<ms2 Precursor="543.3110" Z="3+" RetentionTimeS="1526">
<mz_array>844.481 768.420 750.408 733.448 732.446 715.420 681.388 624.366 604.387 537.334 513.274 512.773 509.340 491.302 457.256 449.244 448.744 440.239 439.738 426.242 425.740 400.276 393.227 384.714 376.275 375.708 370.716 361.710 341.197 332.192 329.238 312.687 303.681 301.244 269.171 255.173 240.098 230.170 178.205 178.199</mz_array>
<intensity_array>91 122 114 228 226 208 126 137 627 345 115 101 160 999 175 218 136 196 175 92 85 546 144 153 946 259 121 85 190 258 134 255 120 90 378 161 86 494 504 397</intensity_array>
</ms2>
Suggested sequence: [TMT6plex]-VAHSGSQQIDK[TMT6plex]
Confidence: 0.99
Mods: a TMT 6/10/11-plex tag on the N-terminus and a TMT 6/10/11-plex tag on K11
Elemental formula: C64[13C]8H120N18[15N]2O22
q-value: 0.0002
Protein's organism: Mus musculus
What each peak is: 230.170 [cleaved tag]; 269.171 [b3^2+]; 301.244 [a1]; 303.681 [b4-H2O^2+]; 312.687 [b4^2+]; 329.238 [b1]; 332.192 [b5-H2O^2+]; 341.197 [b5^2+]; 375.708 [b6-H2O^2+]; 376.275 [y1]; 384.714 [b6^2+]; 400.276 [b2]; 439.738 [b7-H2O^2+]; 440.239 [b7-H2O^2+ iso1]; 448.744 [b7^2+]; 491.302 [y2]; 509.340 [a3]; 512.773 [b8^2+]; 513.274 [b8^2+ iso1]; 537.334 [b3]; 604.387 [y3]; 624.366 [b4]; 681.388 [b5]; 715.420 [y4-NH3]; 732.446 [y4]; 750.408 [b6-H2O]; 768.420 [b6]

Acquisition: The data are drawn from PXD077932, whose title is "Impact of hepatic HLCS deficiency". The sample analysed here came from Mus musculus. The digest was prepared with trypsin. Data were collected with HCD fragmentation on Orbitrap Fusion Lumos.